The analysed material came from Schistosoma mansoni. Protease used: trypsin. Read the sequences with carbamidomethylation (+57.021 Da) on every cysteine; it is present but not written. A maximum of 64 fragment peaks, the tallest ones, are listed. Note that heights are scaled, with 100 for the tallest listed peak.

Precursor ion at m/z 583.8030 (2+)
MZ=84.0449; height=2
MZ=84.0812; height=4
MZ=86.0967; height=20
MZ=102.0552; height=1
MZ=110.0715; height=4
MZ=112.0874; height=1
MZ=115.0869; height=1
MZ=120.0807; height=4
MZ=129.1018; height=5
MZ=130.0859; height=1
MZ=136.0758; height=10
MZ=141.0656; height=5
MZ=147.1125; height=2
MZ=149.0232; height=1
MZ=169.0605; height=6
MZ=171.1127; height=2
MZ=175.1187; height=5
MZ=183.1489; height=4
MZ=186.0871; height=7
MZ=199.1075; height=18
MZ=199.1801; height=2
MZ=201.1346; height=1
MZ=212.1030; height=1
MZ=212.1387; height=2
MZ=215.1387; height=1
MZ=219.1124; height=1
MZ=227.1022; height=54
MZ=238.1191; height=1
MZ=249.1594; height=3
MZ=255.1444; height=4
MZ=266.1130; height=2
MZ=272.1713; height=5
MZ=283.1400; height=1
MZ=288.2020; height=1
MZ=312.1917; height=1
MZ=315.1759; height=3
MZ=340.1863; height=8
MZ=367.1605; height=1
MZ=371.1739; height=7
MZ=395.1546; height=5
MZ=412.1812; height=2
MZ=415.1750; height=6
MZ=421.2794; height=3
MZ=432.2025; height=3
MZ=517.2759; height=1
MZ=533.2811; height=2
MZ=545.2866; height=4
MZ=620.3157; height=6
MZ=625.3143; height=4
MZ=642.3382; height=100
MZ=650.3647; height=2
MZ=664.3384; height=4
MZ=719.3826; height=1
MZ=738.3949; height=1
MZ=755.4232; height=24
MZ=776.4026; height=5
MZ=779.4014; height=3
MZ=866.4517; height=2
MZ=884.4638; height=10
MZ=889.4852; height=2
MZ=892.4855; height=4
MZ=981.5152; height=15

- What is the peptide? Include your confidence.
  ANPEIPICPR (very strong, 99%)

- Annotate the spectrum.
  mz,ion
642.3382,y_5
227.1022,PE internal
755.4232,y_6
86.0967,imm L/I
199.1075,PE-CO internal
981.5152,y_8
884.4638,y_7
340.1863,PEI internal
371.1739,PIC internal
186.0871,b_2
169.0605,b_2-NH3
415.1750,y_3-NH3
272.1713,y_2
395.1546,b_4-NH3
175.1187,y_1
625.3143,y_5-NH3
255.1444,a_3
545.2866,y_4
432.2025,y_3
412.1812,b_4
266.1130,b_3-NH3
84.0449,imm E-H2O
866.4517,y_7-H2O
112.0874,imm R-NH3
102.0552,imm E
283.1400,b_3
738.3949,y_6-NH3
212.1030,NP internal

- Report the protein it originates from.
  Alpha-1,4 glucan phosphorylase (A0A3Q0KNL7), residues 588 to 597.

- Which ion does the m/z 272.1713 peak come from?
  The signal at m/z 272.1713 corresponds to y_2, namely the last 2 residues (PR), charge 1+.